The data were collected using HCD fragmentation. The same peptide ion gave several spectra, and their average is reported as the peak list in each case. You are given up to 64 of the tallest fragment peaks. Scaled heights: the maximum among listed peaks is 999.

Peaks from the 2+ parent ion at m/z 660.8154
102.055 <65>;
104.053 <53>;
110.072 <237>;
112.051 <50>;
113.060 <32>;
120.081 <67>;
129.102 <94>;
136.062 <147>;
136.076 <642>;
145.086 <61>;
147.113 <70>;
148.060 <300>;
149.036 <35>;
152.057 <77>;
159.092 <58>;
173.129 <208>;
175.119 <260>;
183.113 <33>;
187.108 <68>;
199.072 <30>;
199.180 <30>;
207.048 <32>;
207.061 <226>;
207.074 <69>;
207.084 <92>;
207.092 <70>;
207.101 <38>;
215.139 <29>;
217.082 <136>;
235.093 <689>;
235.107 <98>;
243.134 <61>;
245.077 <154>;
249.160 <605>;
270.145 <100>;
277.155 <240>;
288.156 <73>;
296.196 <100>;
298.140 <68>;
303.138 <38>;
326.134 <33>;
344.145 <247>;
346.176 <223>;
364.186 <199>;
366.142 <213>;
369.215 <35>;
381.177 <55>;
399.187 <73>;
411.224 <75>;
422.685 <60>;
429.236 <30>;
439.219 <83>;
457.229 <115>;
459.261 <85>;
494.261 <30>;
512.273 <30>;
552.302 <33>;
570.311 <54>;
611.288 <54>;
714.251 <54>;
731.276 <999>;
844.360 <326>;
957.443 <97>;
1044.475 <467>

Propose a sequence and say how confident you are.
1. YLSLLPY(ph)TDR: 0.99

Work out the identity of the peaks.
136.076,Imm-Y
175.119,y1
199.072,int. TD-H2O
217.082,int. TD
249.160,a2
277.155,b2
346.176,b3-H2O
364.186,b3
366.142,y5++
422.685,y6++
459.261,b4-H2O
714.251,y5-NH3
731.276,y5
844.360,y6
957.443,y7
1044.475,y8

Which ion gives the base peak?
m/z 731.276 is assigned as y5, that is, the last 5 residues (PYTDR), charge 1+.

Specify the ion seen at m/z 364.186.
The ion b3 accounts for m/z 364.186: the first 3 residues (YLS), charge 1+.